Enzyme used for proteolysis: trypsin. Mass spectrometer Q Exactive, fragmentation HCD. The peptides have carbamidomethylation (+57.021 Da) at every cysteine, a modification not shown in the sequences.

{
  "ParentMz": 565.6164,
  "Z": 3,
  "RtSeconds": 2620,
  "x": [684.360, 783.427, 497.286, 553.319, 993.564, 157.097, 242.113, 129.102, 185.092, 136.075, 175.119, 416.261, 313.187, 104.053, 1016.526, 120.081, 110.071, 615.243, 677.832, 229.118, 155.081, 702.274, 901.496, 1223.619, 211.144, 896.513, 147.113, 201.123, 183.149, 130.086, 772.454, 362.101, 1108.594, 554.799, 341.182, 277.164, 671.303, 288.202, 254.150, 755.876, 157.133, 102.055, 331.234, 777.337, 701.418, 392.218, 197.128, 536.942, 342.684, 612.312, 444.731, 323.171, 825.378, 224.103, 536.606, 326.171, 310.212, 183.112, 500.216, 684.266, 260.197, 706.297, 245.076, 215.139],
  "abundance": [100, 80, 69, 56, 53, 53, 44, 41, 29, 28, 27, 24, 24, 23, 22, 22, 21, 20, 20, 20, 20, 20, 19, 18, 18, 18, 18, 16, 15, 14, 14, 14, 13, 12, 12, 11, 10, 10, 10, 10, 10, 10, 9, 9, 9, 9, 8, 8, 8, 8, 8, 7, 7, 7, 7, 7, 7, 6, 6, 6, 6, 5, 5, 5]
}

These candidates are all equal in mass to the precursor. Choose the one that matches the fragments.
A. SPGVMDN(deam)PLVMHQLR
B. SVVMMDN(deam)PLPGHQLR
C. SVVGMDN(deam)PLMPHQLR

The peptide is SPGVMDN(deam)PLVMHQLR (A).

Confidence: 0.99
Identified fragments:
104.053  Imm-M
110.071  Imm-H
155.081  internal PG
157.097  a2
175.119  y1
183.149  internal PL-CO
185.092  b2
211.144  internal PL
224.103  b3-H2O
242.113  b3
254.150  internal PGV
277.164  y4²⁺
288.202  y2
310.212  internal PLV
313.187  a4
323.171  b4-H2O
326.171  internal N(deam)PL
341.182  b4
342.684  y5²⁺
362.101  internal MDN(deam)
392.218  y6²⁺
416.261  y3
497.286  y8²⁺
500.216  internal PGVMD
536.606  y14³⁺
536.942  y14³⁺+i
553.319  y4
554.799  y9²⁺
612.312  y10²⁺
615.243  internal PGVMDN(deam)
677.832  y11²⁺
684.266  b7-H2O
684.360  y5
702.274  b7
755.876  y13²⁺
783.427  y6
896.513  y7
993.564  y8
1108.594  y9
1223.619  y10